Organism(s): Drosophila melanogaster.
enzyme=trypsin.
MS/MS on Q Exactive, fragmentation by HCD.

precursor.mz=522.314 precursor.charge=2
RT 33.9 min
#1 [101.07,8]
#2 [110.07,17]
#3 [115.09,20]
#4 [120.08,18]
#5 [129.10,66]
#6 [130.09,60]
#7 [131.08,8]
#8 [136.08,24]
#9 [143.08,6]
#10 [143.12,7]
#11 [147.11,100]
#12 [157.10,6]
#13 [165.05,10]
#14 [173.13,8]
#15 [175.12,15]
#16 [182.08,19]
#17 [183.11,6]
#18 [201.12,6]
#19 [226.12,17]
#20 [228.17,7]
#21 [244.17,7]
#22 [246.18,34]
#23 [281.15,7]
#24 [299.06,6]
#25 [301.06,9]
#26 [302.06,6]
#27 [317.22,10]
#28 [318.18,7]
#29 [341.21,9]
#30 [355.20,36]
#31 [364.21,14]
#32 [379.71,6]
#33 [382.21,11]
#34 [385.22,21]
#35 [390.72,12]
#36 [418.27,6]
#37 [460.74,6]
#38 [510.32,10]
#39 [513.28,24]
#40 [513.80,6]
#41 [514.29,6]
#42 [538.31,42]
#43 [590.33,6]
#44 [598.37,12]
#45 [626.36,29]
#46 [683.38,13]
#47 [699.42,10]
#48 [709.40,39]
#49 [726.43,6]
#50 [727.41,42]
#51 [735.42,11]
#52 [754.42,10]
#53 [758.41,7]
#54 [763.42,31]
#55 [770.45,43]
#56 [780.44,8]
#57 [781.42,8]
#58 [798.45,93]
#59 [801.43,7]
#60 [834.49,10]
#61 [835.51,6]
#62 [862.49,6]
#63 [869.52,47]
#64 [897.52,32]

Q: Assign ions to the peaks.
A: y1 147.11; y2 246.18; y3 317.22; y4 418.27; b3 385.22; b5 513.28; b6 626.36; b7 727.41; b7^2+ 364.21; b8 798.45; b9 897.52; y1-H2O 129.10; y1-NH3 130.09; y2-H2O 228.17; b7-H2O 709.40; b7-H2O^2+ 355.20; b8-H2O 780.44; b8-NH3 781.42; b8-H2O^2+ 390.72; a7 699.42; a8 770.45; a9 869.52; p-NH3^2+ 513.80

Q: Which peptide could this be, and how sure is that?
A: RLDAGLTAVK, 0.99

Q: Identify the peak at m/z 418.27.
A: For m/z 418.27, the assignment is y4: the last 4 residues (TAVK), charge 1+.

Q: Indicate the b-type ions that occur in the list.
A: b3, b5, b6, b7, b8 and b9.